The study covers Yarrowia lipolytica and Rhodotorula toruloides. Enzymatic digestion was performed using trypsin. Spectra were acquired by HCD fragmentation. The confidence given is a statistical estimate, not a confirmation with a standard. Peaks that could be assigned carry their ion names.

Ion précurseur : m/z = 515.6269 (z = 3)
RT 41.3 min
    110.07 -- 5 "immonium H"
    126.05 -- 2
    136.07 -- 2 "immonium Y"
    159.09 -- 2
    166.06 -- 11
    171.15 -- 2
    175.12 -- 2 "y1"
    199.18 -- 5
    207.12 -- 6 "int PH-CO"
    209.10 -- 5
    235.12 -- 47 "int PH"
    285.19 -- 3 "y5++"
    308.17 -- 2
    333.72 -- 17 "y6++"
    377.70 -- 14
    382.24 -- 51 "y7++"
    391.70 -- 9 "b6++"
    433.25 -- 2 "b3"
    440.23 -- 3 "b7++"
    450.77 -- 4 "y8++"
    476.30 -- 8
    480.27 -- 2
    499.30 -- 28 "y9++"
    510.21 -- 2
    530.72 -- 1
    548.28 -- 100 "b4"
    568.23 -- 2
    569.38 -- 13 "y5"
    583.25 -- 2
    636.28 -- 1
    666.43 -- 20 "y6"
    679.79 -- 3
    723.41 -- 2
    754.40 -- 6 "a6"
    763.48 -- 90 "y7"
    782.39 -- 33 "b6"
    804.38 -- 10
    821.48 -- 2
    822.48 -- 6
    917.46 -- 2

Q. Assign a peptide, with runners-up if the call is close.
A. YLRDPHPPPAILR
Match confidence: high, 99%